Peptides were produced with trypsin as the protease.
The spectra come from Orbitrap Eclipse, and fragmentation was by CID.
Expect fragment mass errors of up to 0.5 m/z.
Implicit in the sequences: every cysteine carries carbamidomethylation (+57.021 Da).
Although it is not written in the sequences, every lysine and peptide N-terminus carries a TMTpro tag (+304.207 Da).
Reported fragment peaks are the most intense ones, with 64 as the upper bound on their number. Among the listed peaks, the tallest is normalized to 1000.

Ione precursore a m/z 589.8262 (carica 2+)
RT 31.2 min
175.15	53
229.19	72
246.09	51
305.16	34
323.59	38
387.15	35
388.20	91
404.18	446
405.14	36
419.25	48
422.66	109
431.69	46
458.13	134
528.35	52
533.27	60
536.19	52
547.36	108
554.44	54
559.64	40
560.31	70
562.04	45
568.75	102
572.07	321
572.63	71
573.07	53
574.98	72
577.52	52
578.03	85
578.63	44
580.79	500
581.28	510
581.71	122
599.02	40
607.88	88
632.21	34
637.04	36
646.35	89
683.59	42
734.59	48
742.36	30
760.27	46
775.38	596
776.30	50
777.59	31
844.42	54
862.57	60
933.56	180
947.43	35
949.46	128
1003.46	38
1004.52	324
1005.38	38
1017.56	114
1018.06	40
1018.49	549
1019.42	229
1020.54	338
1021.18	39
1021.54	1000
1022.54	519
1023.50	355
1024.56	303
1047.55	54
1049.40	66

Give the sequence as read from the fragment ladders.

With a charge of 2+, the precursor at m/z 589.8262 amounts to 1177.638 Da as a neutral molecule.

y-ion series, C-terminus onward, starting at 19.018 (water plus a proton):
y1 175.15: +156.13 = R
y2 246.09: +70.94 = A
y4 404.18: +158.09 = possibly A + S, or G + T (order not shown)
y5 533.27: +129.09 = E
y6 632.21: +98.94 = V
y7 760.27: +128.06 = Q
Gap between the last y ion and the whole peptide (MH+): 418.38 = N with the terminal +304.21

Series: b; read from: N-terminus; start: a proton (1.007):
b1 419.25: +418.24 = N with the terminal +304.21
b2 547.36: +128.11 = Q
b3 646.35: +98.99 = V
b4 775.38: +129.03 = E
b5 862.57: +87.19 = S
b6 933.56: +70.99 = A
b7 1004.52: +70.96 = A
What remains between the final b ion and the whole peptide (MH+, less water)? 156.11 = R

The peptide comes out as NQVESAAR, calculated mass 1177.638 Da.

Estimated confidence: 0.99
Peak assignments:
b4 775.38
prec-H2O 2+ 581.28
y4 404.18
b7 1004.52
b6 933.56
b2 547.36
b3 646.35
y2-NH3 229.19
y5 533.27
b5 862.57
b5-H2O 844.42
y1 175.15
y2 246.09
b4 iso1 776.30
b1 419.25
y7 760.27
b7 iso1 1005.38
y4 iso1 405.14
y4-NH3 387.15
y6 632.21
y7-H2O 742.36